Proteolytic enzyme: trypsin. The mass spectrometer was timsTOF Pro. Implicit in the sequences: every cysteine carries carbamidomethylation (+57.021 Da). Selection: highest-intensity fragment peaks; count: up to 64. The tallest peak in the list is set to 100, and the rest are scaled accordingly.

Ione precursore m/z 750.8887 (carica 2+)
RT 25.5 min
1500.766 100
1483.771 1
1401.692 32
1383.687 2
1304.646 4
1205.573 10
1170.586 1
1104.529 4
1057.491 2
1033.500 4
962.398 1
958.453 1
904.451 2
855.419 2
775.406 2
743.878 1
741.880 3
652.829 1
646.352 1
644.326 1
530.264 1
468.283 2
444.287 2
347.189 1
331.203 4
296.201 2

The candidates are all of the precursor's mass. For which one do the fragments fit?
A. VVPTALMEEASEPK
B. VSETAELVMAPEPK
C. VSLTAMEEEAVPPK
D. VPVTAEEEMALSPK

Candidate D: VPVTAEEEMALSPK. b and y ions matched to peaks: 6 for A, 1 for B, 1 for C and 16 for D.

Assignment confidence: secure, 99%
Interpreted peaks: 1500.766: precursor; 1401.692: y(13); 1205.573: y(11); 1033.500: y(9); 1104.529: y(10); 331.203: y(3); 1304.646: y(12); 741.880: precursor-H2O++; 904.451: y(8); 1057.491: b(10); 468.283: b(5); 1383.687: y(13)-H2O; 444.287: y(4); 296.201: b(3); 775.406: y(7); 855.419: b(8); 644.326: y(12)-NH3++; 1170.586: b(11); 646.352: y(6); 652.829: y(12)++